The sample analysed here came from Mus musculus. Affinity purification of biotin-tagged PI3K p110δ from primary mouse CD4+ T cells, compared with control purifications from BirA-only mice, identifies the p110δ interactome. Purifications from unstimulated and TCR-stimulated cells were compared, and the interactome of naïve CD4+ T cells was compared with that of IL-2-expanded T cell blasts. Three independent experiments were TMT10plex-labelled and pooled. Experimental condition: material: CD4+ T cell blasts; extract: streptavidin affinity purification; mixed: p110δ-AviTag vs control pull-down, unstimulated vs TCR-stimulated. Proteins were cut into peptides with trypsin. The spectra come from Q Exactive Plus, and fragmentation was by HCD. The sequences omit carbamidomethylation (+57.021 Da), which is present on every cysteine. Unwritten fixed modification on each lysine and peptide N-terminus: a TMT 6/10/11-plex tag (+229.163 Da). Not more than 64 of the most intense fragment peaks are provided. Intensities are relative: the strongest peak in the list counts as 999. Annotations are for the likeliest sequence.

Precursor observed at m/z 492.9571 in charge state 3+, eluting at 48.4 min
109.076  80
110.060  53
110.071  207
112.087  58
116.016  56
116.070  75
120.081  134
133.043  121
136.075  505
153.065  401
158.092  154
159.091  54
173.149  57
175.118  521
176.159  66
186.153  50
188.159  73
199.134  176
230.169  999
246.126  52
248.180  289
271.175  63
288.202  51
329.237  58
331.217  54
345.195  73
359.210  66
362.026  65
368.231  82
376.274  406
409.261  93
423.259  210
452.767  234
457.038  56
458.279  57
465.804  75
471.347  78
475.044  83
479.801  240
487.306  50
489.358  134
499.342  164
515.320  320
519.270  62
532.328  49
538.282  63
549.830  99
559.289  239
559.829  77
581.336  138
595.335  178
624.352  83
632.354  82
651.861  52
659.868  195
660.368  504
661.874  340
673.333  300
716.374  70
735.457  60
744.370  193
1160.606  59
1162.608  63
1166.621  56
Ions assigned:
ion	m/z
y1 +R	175.118
y2 +L	288.202
y4 +AC	519.270
y5 +L	632.354
y7(2+) +KE	559.829
b1 +E	359.210
b3(2+) +KE	423.259
b4(2+) +L	479.801
b5(2+) +A	515.320
b6(2+) +C	595.335
y1-NH3	158.092
y2-NH3	271.175
y6-NH3	744.370
a1	331.217
imm. R-NH3	112.087
imm. C(cam)	133.043
intact tag	230.169
Proposed peptides:
- EKELACLR: secure, 99%
PTMs: only the fixed ones | Precursor error: -2.8 ppm | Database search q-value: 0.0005 | Organism: Mus musculus | Measured neutral mass: 1475.849 Da